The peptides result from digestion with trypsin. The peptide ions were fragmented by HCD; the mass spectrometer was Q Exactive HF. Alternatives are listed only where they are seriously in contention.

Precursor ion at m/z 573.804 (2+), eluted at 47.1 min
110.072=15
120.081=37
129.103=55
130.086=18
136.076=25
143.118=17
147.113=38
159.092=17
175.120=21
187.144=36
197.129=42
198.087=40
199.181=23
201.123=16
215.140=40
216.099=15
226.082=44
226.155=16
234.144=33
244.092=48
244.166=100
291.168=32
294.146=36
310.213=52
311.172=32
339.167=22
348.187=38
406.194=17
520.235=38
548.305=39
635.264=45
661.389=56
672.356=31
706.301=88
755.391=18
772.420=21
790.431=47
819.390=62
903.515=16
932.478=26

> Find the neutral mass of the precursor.
1145.593 Da [(m/z − 1.00728) × 2].

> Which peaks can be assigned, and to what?
y1-H2O = 129.103; y1-NH3 = 130.086; y1 = 147.113; a2 = 216.099; b2-H2O = 226.082; y2 = 234.144; b2 = 244.092; b3-H2O = 339.167; y3 = 348.187; y5 = 548.305; y6 = 661.389; y7-H2O = 772.420; y7 = 790.431; y8 = 903.515

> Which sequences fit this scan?
ENIELSINSK (confidence 0.99)

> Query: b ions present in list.
b2.

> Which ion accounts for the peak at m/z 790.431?
The m/z 790.431 peak is y7, meaning the last 7 residues (ELSINSK), charge 1+.